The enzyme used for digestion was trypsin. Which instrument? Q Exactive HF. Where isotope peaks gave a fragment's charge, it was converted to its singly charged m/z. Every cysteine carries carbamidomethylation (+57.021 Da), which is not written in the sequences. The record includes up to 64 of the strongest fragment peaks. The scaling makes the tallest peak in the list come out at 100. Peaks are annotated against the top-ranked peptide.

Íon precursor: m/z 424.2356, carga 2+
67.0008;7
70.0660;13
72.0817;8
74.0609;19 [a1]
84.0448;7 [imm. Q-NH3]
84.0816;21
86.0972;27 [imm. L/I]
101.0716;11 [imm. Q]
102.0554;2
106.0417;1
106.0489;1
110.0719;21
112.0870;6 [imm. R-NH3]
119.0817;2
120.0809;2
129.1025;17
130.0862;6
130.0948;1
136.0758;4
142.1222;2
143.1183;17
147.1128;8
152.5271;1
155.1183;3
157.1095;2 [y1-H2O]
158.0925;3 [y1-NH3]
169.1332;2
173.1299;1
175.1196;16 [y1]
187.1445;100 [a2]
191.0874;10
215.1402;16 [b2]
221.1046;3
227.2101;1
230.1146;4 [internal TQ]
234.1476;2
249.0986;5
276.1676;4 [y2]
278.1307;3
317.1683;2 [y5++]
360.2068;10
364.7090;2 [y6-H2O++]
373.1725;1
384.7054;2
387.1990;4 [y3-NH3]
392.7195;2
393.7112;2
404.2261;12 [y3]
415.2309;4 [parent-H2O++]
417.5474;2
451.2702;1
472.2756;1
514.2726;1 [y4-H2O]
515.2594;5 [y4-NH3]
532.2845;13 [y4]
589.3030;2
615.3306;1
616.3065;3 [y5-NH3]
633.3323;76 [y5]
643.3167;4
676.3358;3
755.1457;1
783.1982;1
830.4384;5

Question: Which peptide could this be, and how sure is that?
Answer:
1) TLTQQTR (99%)

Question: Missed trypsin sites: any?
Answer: No missed cleavages.